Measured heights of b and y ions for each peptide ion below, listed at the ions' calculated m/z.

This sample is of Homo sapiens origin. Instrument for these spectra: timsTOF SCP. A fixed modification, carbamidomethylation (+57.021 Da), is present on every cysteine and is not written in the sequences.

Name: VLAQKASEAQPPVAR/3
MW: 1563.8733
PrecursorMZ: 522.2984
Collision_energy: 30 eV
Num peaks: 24
246.156 11 y2
270.169 13 y5^2+
345.224 9 y3
412.255 9 b4
434.238 13 y8^2+
442.277 19 y4
449.753 8 b9^2+
477.754 12 y9^2+
539.330 100 y5
540.350 8 b5
577.320 9 y11^2+
610.835 18 b12^2+
611.388 9 b6
667.389 2 y6
676.868 12 y13^2+
698.420 2 b7
733.410 8 y14^2+
738.426 8 y7
827.462 5 b8
867.468 14 y8
898.499 8 b9
954.500 7 y9
1025.537 7 y10
1026.558 11 b10

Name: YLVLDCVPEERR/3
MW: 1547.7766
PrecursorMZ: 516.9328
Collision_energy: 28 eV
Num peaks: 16
277.155 33 b2
295.156 33 y4^2+
331.220 39 y2
376.223 35 b3
460.263 71 y3
473.232 79 y7^2+
489.307 6 b4
530.746 32 y8^2+
587.288 100 y9^2+
604.334 60 b5
636.822 54 y10^2+
686.358 15 y5
693.364 50 y11^2+
863.433 15 b7
1060.484 17 y8
1089.529 42 b9

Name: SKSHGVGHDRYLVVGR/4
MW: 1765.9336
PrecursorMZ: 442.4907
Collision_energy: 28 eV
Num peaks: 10
430.277 59 y4
431.767 100 y7^2+
497.247 47 b5
543.361 61 y5
557.809 71 y9^2+
664.365 53 y12^2+
669.339 55 b12^2+
706.425 31 y6
776.411 24 y14^2+
905.422 29 b9